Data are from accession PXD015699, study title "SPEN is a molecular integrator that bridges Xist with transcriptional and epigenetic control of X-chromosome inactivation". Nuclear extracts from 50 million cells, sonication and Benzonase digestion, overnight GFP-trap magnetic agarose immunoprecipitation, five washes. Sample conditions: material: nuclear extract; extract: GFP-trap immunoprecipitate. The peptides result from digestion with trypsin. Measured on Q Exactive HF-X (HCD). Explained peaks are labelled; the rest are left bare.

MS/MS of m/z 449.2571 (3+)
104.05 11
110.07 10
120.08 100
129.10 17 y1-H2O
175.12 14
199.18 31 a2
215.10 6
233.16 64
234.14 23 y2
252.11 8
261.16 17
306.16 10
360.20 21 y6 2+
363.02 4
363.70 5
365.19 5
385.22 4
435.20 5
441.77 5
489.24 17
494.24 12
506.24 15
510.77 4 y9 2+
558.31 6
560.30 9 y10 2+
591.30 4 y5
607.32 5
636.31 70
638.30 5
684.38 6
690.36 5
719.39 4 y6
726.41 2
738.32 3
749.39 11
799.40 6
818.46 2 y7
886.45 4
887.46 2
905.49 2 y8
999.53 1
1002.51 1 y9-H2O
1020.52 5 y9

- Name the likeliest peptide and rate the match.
  LIVDSVKELDSK (prob. 0.99)
Further peaks fit a co-eluting peptide: HNLELTMAEMR/3 at m/z 448.88, with 175.12 is y1, 252.11 is b2, 306.16 is y2, 365.19 is b3, 435.20 is y3, 494.24 is b4, 506.24 is y4, 607.32 is b5, 738.32 is y6